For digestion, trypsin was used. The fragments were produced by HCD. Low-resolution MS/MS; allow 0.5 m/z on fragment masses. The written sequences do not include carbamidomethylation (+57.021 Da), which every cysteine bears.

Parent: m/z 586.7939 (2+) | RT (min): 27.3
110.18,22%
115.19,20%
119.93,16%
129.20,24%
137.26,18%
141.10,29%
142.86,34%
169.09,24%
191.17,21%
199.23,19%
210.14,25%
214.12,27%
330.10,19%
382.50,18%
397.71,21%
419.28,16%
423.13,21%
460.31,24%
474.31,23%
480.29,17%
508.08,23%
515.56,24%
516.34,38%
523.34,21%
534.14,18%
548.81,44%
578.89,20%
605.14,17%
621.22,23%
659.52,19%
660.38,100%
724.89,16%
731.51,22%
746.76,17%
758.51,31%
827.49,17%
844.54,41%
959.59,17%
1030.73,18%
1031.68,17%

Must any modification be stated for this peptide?
No reportable modification.

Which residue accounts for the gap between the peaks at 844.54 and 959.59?
The two peaks differ by 115.05; this matches aspartate (D), residue mass 115.03.

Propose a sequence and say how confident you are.
AAADLAHQGYR (secure)

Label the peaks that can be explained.
523.34 [y4], 660.38 [y5], 731.51 [y6], 844.54 [y7], 959.59 [y8], 480.29 [y8^2], 214.12 [b3], 827.49 [y7-NH3], 115.19 [a2], 110.18 [imm H]